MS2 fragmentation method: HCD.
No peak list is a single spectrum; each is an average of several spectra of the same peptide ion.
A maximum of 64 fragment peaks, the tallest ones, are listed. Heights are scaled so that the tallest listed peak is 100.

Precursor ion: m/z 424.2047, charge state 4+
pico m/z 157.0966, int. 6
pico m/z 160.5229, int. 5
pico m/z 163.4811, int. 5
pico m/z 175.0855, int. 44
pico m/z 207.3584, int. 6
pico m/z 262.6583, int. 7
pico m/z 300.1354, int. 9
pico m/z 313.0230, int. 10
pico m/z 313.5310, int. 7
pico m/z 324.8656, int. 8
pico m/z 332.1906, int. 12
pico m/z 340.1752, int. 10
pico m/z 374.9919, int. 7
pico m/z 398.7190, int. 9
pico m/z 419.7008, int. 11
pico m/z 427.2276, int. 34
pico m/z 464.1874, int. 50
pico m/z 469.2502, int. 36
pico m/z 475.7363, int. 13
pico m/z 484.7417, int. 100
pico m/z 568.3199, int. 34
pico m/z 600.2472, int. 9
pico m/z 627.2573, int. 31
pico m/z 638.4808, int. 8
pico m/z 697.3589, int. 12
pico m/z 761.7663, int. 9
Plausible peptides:
1. FNW(+15.99)YVDGVEVHNAK | 0.99
Chemical formula: C78H108N20O23
Calculated mass: 1692.7896 Da
Bonds covered: 9 of 13
Explained peaks: 157.0966 (int GV) | 332.1906 (y3) | 340.1752 (y6-H2O^2) | 398.7190 (y7^2) | 419.7008 (precursor-H2O^4) | 427.2276 (y8^2) | 464.1874 (b3) | 469.2502 (y4) | 475.7363 (y9-H2O^2) | 484.7417 (y9^2) | 568.3199 (y5) | 627.2573 (b4) | 697.3589 (y6)